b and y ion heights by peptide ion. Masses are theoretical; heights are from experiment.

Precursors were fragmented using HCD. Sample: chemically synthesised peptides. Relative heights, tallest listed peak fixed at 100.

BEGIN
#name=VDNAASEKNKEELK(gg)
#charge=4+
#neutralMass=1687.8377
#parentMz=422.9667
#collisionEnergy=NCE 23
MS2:
530.60 | 100 <y13+++>
680.86 | 65 <y11++>
215.10 | 58 <b2>
492.25 | 48 <y12+++>
645.34 | 32 <y10++>
454.24 | 24 <y11+++>
261.16 | 18 <y1>
609.82 | 17 <y9++>
400.18 | 7 <b4>
329.15 | 6 <b3>
374.24 | 6 <y2>
714.85 | 5 <b13++>
476.90 | 4 <b13+++>
430.56 | 3 <y10+++>
501.78 | 3 <y7++>
396.19 | 2 <b11+++>
406.88 | 2 <y9+++>
471.22 | 2 <b5>
529.27 | 2 <b10++>
566.30 | 2 <y8++>
437.74 | 1 <y6++>
593.79 | 1 <b11++>
END

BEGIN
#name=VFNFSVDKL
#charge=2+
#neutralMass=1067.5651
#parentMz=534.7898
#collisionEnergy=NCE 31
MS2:
822.44 | 100 <y7>
969.50 | 50 <y8>
247.14 | 46 <b2>
561.32 | 44 <y5>
708.39 | 40 <y6>
375.22 | 30 <y3>
260.20 | 28 <y2>
361.19 | 21 <b3>
474.29 | 16 <y4>
132.10 | 11 <y1>
508.26 | 5 <b4>
END

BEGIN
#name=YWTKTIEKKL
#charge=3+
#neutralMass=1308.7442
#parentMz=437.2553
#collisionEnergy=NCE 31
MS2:
260.20 | 100 <y2>
731.47 | 94 <y6>
480.81 | 91 <y8++>
573.85 | 85 <y9++>
517.33 | 63 <y4>
388.29 | 59 <y3>
859.56 | 51 <y7>
132.10 | 48 <y1>
430.28 | 48 <y7++>
630.42 | 43 <y5>
960.61 | 40 <y8>
350.15 | 30 <b2>
END

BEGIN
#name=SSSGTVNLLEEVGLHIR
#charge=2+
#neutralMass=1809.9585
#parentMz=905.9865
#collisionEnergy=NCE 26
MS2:
595.37 | 100 <y5>
952.52 | 100 <y8>
1065.61 | 100 <y9>
1292.73 | 80 <y11>
425.26 | 60 <y3>
175.12 | 40 <y1>
746.37 | 40 <b8>
818.95 | 40 <y15++>
823.48 | 40 <y7>
1178.69 | 40 <y10>
288.20 | 20 <y2>
694.44 | 20 <y6>
775.44 | 20 <y14++>
859.45 | 20 <b9>
END

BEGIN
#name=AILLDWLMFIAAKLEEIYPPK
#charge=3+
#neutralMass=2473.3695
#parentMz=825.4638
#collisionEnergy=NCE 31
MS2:
341.22 | 100 <y3>
185.13 | 73 <b2>
298.21 | 60 <b3>
1032.55 | 51 <y17++>
712.40 | 42 <b6>
1145.63 | 32 <y19++>
147.11 | 24 <y1>
244.17 | 21 <y2>
526.32 | 21 <b5>
975.03 | 20 <y16++>
1089.09 | 20 <y18++>
881.99 | 17 <y15++>
1258.70 | 17 <y11>
504.28 | 16 <y4>
759.93 | 16 <y13++>
988.53 | 10 <y8>
1187.67 | 8 <y10>
875.45 | 7 <y7>
1371.79 | 7 <y12>
1116.63 | 6 <y9>
END

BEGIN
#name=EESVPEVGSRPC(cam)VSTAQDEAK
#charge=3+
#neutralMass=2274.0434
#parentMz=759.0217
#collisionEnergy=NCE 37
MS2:
915.94 | 100 <y17++>
218.15 | 49 <y2>
259.09 | 36 <b2>
802.89 | 33 <y15++>
147.11 | 29 <y1>
346.12 | 27 <b3>
753.35 | 24 <y14++>
462.22 | 21 <y4>
867.41 | 20 <y16++>
347.19 | 19 <y3>
907.42 | 12 <b17++>
1205.55 | 11 <y11>
849.39 | 10 <y8>
590.28 | 9 <y5>
661.32 | 9 <y6>
1614.74 | 8 <b15>
762.36 | 5 <y7>
807.88 | 5 <b15++>
603.28 | 4 <y11++>
1008.99 | 4 <y19++>
1505.70 | 4 <y14>
445.19 | 3 <b4>
724.84 | 3 <y13++>
843.39 | 3 <b16++>
965.47 | 3 <y18++>
1070.51 | 3 <b10>
681.33 | 2 <y12++>
948.46 | 2 <y9>
1604.77 | 2 <y15>
1685.78 | 2 <b16>
535.76 | 1 <b10++>
1073.51 | 1 <y20++>
1108.49 | 1 <y10>
END

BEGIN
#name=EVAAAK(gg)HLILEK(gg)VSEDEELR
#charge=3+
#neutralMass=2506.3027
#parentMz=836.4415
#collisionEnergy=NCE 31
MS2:
877.39 | 100 <y7>
976.46 | 51 <y8>
1140.10 | 26 <y18++>
229.12 | 18 <b2>
790.36 | 15 <y6>
1047.59 | 13 <b9>
1104.58 | 13 <y17++>
1218.60 | 12 <y9>
288.20 | 11 <y2>
546.29 | 11 <y4>
661.32 | 11 <y5>
766.43 | 11 <b12++>
912.48 | 11 <y14++>
1069.07 | 11 <y16++>
1347.64 | 11 <y10>
1033.55 | 10 <y15++>
934.51 | 9 <b8>
1460.72 | 9 <y11>
300.16 | 8 <b3>
609.80 | 8 <y9++>
175.12 | 7 <y1>
730.86 | 7 <y11++>
1289.72 | 7 <b11>
674.32 | 6 <y10++>
815.97 | 6 <b13++>
417.25 | 5 <y3>
371.19 | 4 <b4>
843.95 | 4 <y13++>
END

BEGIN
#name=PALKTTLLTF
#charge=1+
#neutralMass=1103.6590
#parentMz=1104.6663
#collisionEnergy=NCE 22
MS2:
838.54 | 100 <b8>
939.59 | 69 <b9>
725.46 | 36 <b7>
410.28 | 13 <b4>
612.37 | 9 <b6>
511.32 | 8 <b5>
823.49 | 5 <y7>
282.18 | 4 <b3>
594.35 | 4 <y5>
END

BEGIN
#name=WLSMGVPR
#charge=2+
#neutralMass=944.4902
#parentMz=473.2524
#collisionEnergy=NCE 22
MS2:
646.33 | 100 <y6>
272.17 | 52 <y2>
300.17 | 26 <b2>
428.26 | 12 <y4>
759.42 | 11 <y7>
559.30 | 9 <y5>
387.20 | 6 <b3>
END

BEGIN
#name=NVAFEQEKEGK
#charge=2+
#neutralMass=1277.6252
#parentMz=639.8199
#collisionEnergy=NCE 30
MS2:
1065.52 | 100 <y9>
214.12 | 70 <b2>
994.48 | 52 <y8>
533.26 | 51 <y9++>
285.16 | 37 <b3>
847.42 | 28 <y7>
204.13 | 17 <y2>
718.37 | 15 <y6>
582.80 | 14 <y10++>
461.27 | 11 <y4>
497.75 | 11 <y8++>
590.31 | 9 <y5>
147.11 | 8 <y1>
333.18 | 8 <y3>
1075.51 | 6 <b9>
432.22 | 4 <b4>
538.26 | 4 <b9++>
424.21 | 3 <y7++>
1132.53 | 3 <b10>
END

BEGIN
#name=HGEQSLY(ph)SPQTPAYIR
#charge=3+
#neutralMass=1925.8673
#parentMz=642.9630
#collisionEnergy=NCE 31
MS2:
619.36 | 100 <y5>
720.40 | 51 <y6>
982.37 | 44 <b8>
652.30 | 39 <b6>
895.33 | 34 <b7>
310.18 | 29 <y5++>
945.52 | 22 <y8>
473.26 | 20 <y8++>
522.30 | 13 <y4>
539.22 | 12 <b5>
848.46 | 12 <y7>
452.19 | 11 <b4>
175.12 | 10 <y1>
448.17 | 10 <b7++>
451.27 | 7 <y3>
1032.55 | 7 <y9>
195.09 | 6 <b2>
360.71 | 6 <y6++>
1207.48 | 6 <b10>
654.77 | 5 <b11++>
288.20 | 3 <y2>
324.13 | 3 <b3>
738.35 | 3 <y12++>
491.69 | 2 <b8++>
1275.58 | 2 <y10>
END

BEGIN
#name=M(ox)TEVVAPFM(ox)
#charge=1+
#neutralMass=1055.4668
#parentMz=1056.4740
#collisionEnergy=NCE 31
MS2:
410.17 | 100 <y3>
481.21 | 43 <y4>
477.20 | 29 <b4>
313.12 | 21 <y2>
249.09 | 20 <b2>
166.05 | 19 <y1>
378.13 | 17 <b3>
576.27 | 8 <b5>
END

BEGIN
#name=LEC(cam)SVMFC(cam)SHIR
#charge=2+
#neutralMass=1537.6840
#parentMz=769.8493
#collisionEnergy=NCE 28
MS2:
950.43 | 100 <y7>
648.79 | 68 <y10++>
819.39 | 59 <y6>
1136.53 | 39 <y9>
1296.56 | 30 <y10>
672.32 | 28 <y5>
243.13 | 22 <b2>
1049.50 | 22 <y8>
175.12 | 17 <y1>
713.31 | 15 <y11++>
403.16 | 14 <b3>
512.29 | 14 <y4>
589.27 | 6 <b5>
288.20 | 5 <y2>
1364.58 | 5 <b11>
END